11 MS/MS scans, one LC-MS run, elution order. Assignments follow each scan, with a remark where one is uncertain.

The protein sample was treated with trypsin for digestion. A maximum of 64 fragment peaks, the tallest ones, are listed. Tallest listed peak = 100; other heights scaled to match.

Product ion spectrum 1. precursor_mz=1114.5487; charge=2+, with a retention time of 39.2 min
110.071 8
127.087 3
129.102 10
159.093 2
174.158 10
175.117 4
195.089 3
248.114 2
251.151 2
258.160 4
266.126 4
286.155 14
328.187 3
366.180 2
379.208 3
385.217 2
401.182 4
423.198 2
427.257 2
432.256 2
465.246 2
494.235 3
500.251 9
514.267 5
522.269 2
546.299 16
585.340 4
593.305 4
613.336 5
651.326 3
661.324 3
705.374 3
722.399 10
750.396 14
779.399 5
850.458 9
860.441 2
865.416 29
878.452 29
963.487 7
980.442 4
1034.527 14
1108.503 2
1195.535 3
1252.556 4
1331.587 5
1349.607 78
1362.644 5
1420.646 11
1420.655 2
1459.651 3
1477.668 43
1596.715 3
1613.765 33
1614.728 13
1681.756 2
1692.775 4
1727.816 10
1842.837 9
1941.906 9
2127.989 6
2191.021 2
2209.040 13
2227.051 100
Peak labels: 175.117 (y1 +R), 432.256 (y4 +SGL), 546.299 (y5 +N), 661.324 (y6 +D), 865.416 (y8 +GF), 980.442 (y9 +N(+0.98)), 1108.503 (y10 +Q), 1195.535 (y11 +S), 1252.556 (y12 +G), 1349.607 (y13 +P), 1420.646 (y14 +A), 1477.668 (y15 +G), 1614.728 (y16 +H), 1727.816 (y17 +L), 1842.837 (y18 +D), 1941.906 (y19 +V), 2127.989 (y20 +W), 286.155 (b2 +VW), 500.251 (b4 +VD), 613.336 (b5 +L), 750.396 (b6 +H), 878.452 (b8 +GA), 1362.644 (b13), 1681.756 (b16 +GFD), 1331.587 (y13-H2O), 1459.651 (y15-H2O), 1596.715 (y16-H2O), 860.441 (b8-H2O), 258.160 (a2), 585.340 (a5), 722.399 (a6), 850.458 (a8), 2227.051 (parent), 195.089 (int. HG), 251.151 (int. LH), 266.126 (int. HGA), 328.187 (int. VDL), 366.180 (int. DLH), 379.208 (int. LHGA), 401.182 (int. WVD), 423.198 (int. DLHG), 465.246 (int. VDLH), 514.267 (int. WVDL), 110.071 (imm(H)), 159.093 (imm(W))
Peptide matches: {"VWVDLHGAPGSQN(+0.98)GFDNSGLR as its M+1 isotope": 0.90}
Chemical formula: C97H143N29O32

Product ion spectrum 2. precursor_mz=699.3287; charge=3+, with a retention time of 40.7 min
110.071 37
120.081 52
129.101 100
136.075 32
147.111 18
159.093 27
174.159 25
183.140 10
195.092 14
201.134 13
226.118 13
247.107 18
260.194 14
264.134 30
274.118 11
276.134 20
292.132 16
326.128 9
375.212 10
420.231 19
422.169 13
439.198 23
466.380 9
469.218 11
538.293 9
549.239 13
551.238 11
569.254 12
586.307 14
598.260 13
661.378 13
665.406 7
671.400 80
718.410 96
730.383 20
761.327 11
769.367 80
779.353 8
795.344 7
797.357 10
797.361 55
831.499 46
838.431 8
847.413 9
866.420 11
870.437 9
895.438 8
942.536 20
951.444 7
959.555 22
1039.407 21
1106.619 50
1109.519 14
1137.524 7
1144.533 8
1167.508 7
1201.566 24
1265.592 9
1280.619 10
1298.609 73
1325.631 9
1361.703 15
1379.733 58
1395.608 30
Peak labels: 260.194 (y2 +KL), 538.293 (y4 +YD), 1144.533 (y8), 1201.566 (y9 +G), 1298.609 (y10 +P), 195.092 (b2 +HG), 326.128 (b3 +M), 569.254 (b5 +KD), 797.361 (b7 +EV), 951.444 (b9 +PG), 1137.524 (b10 +W), 1265.592 (b11 +Q), 779.353 (b13++ +EY), 1280.619 (y10-H2O), 551.238 (b5-H2O), 439.198 (b8-NH3++), 769.367 (a7), 761.327 (int. PGWQEY), 110.071 (imm(H)), 136.075 (imm(Y)), 159.093 (imm(W))
Peptide matches: {"HGMKDEVPGWQEYYDKL as its M+1 isotope": 0.99}
Chemical formula: C95H135N23O29S | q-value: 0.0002

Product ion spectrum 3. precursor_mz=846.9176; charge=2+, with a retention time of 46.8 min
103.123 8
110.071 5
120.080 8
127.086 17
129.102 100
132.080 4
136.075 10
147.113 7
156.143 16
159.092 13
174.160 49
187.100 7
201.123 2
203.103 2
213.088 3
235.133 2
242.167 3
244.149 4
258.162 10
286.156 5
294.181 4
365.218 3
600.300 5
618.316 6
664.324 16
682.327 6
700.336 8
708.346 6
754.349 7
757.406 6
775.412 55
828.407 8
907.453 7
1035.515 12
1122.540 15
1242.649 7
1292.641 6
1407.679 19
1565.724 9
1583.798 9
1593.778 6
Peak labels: 147.113 (y1 +K), 294.181 (y2 +F), 365.218 (y3 +A), 907.453 (y8), 1035.515 (y10 +GA), 1122.540 (y11 +S), 618.316 (y12++ +L), 1292.641 (y13 +G), 1407.679 (y14 +N(+0.98)), 1593.778 (y15 +W), 286.156 (b2 +VW), 129.102 (y1-H2O), 258.162 (a2), 120.080 (imm(F)), 159.092 (imm(W))
Peptide matches: {"VWN(+0.98)GLSGADANELAFK": 0.90}
Chemical formula: C76H113N19O25

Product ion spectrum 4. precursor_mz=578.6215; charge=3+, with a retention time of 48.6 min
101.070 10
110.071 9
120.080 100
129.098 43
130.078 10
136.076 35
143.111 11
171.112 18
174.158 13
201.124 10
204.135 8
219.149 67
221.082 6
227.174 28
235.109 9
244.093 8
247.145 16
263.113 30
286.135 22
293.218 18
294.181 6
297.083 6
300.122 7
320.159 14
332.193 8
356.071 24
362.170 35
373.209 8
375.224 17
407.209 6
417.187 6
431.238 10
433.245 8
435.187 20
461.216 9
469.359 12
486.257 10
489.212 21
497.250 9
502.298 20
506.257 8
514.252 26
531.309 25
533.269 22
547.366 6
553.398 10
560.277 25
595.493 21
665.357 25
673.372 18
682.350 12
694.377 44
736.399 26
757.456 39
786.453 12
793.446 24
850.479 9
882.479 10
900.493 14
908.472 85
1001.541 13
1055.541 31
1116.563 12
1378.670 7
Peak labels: 294.181 (y2 +FK), 431.238 (y3 +H), 560.277 (y4 +E), 673.372 (y5 +L), 786.453 (y6 +L), 900.493 (y7 +N), 1001.541 (y8 +T), 1116.563 (y9 +D), 1378.670 (y11 +DF), 171.112 (b2 +LG), 882.479 (y7-H2O), 101.070 (imm(Q)), 110.071 (imm(H)), 120.080 (imm(F))
Peptide matches: {"LGGQDFDTNLLEHFK": 0.99}
Chemical formula: C78H116N20O25 | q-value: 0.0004 | Termini: one end was not made by the enzyme

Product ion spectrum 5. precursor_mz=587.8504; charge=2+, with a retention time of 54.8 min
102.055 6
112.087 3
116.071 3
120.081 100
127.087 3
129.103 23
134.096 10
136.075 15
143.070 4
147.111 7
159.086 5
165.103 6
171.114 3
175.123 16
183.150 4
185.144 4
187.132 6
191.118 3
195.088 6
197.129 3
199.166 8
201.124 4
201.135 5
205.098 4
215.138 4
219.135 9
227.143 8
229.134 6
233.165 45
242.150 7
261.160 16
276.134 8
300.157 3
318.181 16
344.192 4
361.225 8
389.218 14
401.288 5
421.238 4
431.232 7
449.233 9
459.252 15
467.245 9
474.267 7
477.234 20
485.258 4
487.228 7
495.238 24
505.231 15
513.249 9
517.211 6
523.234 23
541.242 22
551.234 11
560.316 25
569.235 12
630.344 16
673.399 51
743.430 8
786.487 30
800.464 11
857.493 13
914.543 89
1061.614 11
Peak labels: 560.316 (y5), 673.399 (y6 +L), 786.487 (y7 +I), 914.543 (y9 +GA), 1061.614 (y10 +F), 261.160 (b2 +LF), 318.181 (b3 +G), 389.218 (b4 +A), 233.165 (a2), 361.225 (a4), 171.114 (int. GL), 197.129 (int. LT-H2O), 205.098 (int. FG), 215.138 (int. LT), 242.150 (int. GAI), 276.134 (int. FGA), 112.087 (imm(R-NH3)), 120.081 (imm(F))
Peptide matches: {"LFGAILTGLNR": 0.99}
Chemical formula: C54H91N15O14 | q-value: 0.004

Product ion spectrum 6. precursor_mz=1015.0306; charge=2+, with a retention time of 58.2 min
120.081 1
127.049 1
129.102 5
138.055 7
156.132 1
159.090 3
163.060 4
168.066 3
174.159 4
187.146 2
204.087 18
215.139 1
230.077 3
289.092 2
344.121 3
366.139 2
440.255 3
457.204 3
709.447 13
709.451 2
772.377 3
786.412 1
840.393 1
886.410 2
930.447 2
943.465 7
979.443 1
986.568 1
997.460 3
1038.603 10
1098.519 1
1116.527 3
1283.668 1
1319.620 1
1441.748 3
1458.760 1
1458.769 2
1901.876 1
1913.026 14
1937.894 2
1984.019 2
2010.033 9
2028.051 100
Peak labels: 709.447 (y6), 1038.603 (y9 +LTD), 1458.769 (y13), 1913.026 (y17), 230.077 (b2 +DN), 344.121 (b3 +N), 457.204 (b4 +L), 1319.620 (b12), 1283.668 (y11-NH3), 1441.748 (y13-NH3), 2028.051 (parent), 120.081 (imm(F))
Peptide matches: {"DNNLLGTFDLTDIRPAPR as its M+1 isotope": 0.90}
Chemical formula: C88H142N26O29 | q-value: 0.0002

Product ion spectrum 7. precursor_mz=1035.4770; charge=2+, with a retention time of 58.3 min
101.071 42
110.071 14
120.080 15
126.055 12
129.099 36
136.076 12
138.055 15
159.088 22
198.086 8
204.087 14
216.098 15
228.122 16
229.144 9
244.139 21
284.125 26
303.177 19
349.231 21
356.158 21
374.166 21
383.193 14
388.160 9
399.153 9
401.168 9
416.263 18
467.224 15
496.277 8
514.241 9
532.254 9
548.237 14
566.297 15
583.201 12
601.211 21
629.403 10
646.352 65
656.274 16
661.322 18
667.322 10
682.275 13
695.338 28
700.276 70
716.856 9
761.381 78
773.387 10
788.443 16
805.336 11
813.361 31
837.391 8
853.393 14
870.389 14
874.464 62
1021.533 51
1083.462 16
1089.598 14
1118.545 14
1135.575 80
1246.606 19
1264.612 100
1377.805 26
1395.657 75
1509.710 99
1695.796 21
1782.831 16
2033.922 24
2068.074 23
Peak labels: 303.177 (y2 +QR), 416.263 (y3 +I), 646.352 (y5 +TE), 761.381 (y6 +D), 874.464 (y7 +I), 1021.533 (y8 +F), 1135.575 (y9 +N), 1264.612 (y10 +E), 1395.657 (y11 +M), 1509.710 (y12 +N), 1695.796 (y13 +W), 1782.831 (y14 +S), 374.166 (b4), 805.336 (b7 +WNM), 1118.545 (y9-NH3), 1246.606 (y10-H2O), 356.158 (b4-H2O), 656.274 (b6-H2O), 198.086 (int. SQ-H2O), 216.098 (int. SQ), 388.160 (int. SWN), 101.071 (imm(Q)), 120.080 (imm(F))
Peptide matches: {"ASQSWNMENFIDTEIQR as its M+1 isotope": 0.99}
Chemical formula: C88H133N25O31S | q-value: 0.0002

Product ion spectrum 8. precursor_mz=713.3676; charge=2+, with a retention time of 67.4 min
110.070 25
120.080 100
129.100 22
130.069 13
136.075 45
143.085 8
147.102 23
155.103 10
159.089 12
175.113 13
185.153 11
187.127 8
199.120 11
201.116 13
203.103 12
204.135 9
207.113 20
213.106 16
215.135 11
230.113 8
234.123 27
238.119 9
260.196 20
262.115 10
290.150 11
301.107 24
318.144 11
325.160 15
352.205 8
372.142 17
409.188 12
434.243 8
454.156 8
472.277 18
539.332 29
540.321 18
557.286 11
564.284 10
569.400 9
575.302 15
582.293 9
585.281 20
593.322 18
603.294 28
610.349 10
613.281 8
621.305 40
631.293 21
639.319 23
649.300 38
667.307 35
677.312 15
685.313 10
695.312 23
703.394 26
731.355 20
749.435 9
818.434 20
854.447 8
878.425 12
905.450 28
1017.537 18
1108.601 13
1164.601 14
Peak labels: 204.135 (y2 +GK), 434.243 (y4 +MV), 818.434 (y8), 1017.537 (y10 +AQ), 1164.601 (y11 +F), 262.115 (b2 +NF), 409.188 (b3 +F), 129.100 (y1-H2O), 234.123 (a2), 120.080 (imm(F))
Peptide matches: {"NFFAQAEALMVGK": 0.50, "anything else": 0.50}

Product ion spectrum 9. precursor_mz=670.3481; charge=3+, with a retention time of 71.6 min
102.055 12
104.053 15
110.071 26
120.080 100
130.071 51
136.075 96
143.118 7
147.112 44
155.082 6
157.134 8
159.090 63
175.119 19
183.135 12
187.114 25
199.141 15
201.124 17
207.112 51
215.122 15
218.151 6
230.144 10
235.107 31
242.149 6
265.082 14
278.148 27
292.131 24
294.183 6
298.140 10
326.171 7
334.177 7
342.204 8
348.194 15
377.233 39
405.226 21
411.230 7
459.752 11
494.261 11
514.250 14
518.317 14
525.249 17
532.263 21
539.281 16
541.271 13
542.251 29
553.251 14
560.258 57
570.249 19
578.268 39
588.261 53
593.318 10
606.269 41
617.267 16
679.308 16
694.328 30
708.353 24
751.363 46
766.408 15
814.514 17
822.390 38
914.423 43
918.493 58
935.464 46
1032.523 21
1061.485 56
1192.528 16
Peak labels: 147.112 (y1 +K), 218.151 (y2 +A), 494.261 (y4 +EF), 593.318 (y5 +V), 708.353 (y6 +D), 411.230 (y7++ +L), 918.493 (y8 +P), 459.752 (y8++), 1032.523 (y9 +N), 235.107 (b2 +AY), 348.194 (b3 +I), 201.124 (y2-NH3), 207.112 (a2), 326.171 (int. PLD), 342.204 (int. ILD), 102.055 (imm(E)), 120.080 (imm(F)), 136.075 (imm(Y))
Peptide matches: {"AYILDLAN(+0.98)TNPLDVEFAK as its M+1 isotope": 0.70, "AYILDLANTN(+0.98)PLDVEFAK as its M+1 isotope": 0.20, "anything else": 0.10}

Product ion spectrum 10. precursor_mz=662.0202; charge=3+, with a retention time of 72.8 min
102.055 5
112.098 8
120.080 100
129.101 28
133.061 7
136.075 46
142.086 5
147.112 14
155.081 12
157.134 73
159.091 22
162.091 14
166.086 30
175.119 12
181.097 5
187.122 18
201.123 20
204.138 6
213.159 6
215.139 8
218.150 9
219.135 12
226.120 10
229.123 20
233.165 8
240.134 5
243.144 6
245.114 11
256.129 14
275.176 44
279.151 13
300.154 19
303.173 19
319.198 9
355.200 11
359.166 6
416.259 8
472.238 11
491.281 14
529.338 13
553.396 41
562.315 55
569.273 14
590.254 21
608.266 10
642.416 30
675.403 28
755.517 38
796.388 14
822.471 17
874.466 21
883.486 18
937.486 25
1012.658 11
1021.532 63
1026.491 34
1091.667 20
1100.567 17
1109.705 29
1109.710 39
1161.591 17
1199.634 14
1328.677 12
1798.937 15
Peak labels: 147.112 (y1 +K), 218.150 (y2 +A), 319.198 (y3 +T), 491.281 (y5 +TA), 562.315 (y6 +A), 675.403 (y7 +L), 822.471 (y8 +F), 937.486 (y9 +D), 1100.567 (y10 +Y), 1199.634 (y11 +V), 1328.677 (y12 +E), 1798.937 (y16), 300.154 (b3 +AID), 883.486 (b8), 1161.591 (b10 +YD), 129.101 (y1-H2O), 201.123 (y2-NH3), 157.134 (a2), 243.144 (int. NK), 102.055 (imm(E)), 120.080 (imm(F)), 136.075 (imm(Y))
Peptide matches: {"AIDINKEVYDFLATATAK as its M+1 isotope": 0.99}
Chemical formula: C90H143N21O29 | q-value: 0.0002

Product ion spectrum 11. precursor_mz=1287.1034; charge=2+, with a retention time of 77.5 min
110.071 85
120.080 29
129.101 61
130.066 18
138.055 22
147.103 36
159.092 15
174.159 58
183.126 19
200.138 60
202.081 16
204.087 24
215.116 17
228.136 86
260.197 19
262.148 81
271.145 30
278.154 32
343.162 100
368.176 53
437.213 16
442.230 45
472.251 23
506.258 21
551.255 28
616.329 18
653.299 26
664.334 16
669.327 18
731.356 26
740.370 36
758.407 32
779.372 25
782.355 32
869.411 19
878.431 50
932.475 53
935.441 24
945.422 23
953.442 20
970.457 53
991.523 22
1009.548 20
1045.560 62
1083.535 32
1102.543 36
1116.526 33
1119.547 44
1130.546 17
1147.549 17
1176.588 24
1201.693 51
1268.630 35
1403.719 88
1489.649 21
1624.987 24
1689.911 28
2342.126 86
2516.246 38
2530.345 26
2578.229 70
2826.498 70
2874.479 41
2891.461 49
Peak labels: 278.154 (y2 +MK), 506.258 (y4 +DI), 669.327 (y5 +Y), 740.370 (y6 +A), 869.411 (y7 +E), 970.457 (y8 +T), 1083.535 (y9 +I), 368.176 (b3 +MVH), 653.299 (b6 +N(+0.98)GI), 782.355 (b7 +E), 945.422 (b8 +Y), 1489.649 (b13), 129.101 (y1-H2O), 953.442 (y8-NH3), 110.071 (imm(H))
Peptide matches: {"MVHN(+0.98)GIEYGDMQLITEAYDIMK as its M+1 isotope": 0.90}
Chemical formula: C112H174N26O37S3